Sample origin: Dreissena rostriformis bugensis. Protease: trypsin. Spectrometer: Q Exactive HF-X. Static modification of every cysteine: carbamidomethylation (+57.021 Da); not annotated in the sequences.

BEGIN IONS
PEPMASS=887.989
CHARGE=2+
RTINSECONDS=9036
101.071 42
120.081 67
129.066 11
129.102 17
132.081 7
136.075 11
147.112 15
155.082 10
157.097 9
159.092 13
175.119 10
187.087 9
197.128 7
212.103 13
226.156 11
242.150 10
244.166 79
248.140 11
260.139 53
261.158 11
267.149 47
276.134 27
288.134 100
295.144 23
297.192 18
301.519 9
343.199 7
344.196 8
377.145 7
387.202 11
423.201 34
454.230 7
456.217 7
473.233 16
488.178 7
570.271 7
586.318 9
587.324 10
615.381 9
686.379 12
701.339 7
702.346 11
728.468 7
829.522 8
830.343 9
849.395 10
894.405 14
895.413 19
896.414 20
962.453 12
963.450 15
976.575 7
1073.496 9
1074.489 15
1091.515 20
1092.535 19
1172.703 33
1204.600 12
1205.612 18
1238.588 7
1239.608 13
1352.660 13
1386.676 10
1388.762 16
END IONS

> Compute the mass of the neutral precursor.
Using (m/z − 1.00728) × 2, the mass is 1773.963 Da.

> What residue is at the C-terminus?
It is lysine (K).

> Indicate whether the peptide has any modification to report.
None to report.

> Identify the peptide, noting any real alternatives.
- TWVSEPVFTLQLLNK - confident

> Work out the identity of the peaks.
288.134 b2 | 120.081 F immonium | 260.139 a2 | 101.071 Q immonium | 1172.703 y10 | 129.102 y1-18 | 1388.762 y12 | 147.112 y1 | 159.092 W immonium | 686.379 y12-17(2+) | 261.158 y2 | 387.202 b3 | 615.381 y5 | 344.196 int PVF | 829.522 y7 | 456.217 b4-18 | 728.468 y6 | 343.199 int TLQ | 976.575 y8
Likely interfering peptide: FFQFLQNFDINDPK [z=2] - 244.166 y2 | 295.144 b2 | 423.201 b3 | 473.233 y4 | 570.271 b4 | 586.318 y5 | 962.453 y8